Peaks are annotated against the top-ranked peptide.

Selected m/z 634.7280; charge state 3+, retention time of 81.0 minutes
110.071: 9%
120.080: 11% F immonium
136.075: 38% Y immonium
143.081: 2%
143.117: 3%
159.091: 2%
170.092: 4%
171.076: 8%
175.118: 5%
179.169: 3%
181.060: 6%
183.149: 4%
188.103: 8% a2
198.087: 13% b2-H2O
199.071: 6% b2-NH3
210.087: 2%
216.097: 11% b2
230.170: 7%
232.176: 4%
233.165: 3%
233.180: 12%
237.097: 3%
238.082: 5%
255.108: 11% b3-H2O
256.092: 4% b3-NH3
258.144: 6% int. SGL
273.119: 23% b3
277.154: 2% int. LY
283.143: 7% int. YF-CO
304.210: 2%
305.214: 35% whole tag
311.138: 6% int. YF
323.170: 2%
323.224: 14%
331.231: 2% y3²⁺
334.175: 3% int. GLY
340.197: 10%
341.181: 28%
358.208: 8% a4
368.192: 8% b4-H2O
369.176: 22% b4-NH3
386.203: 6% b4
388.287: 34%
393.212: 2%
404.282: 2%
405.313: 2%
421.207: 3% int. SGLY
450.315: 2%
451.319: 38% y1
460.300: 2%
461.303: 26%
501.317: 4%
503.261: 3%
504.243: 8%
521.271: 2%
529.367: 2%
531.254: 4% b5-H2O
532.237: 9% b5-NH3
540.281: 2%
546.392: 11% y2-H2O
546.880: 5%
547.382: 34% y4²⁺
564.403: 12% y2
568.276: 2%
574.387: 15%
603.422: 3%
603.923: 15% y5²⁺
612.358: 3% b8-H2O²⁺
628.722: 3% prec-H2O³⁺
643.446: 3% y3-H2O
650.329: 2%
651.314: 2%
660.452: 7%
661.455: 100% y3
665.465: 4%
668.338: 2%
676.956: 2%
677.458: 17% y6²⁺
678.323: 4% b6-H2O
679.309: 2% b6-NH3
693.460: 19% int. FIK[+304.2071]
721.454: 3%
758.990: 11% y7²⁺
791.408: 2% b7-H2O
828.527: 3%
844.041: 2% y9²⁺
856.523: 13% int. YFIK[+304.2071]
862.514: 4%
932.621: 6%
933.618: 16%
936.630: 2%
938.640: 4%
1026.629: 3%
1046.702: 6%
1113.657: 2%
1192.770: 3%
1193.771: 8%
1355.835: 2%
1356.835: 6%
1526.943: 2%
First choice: QSGLYFIK[+304.2071]PLK[+304.2071] [very strong]
Modifications: a TMTpro tag on K8 and a TMTpro tag on K11; Theoretical neutral mass: 1901.1636 Da; Mass error: -0.7 ppm; Backbone bonds with an ion: 9 of 10; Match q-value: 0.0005; Source protein: Fibrinogen gamma chain (FGG, P02679); Location: 189-199; Species: Homo sapiens; Residues the ladder does not order: Q1-S2

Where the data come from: Species: Homo sapiens. enzyme=trypsin. For these measurements the instrument was Orbitrap Exploris 480 and fragmentation was done by HCD.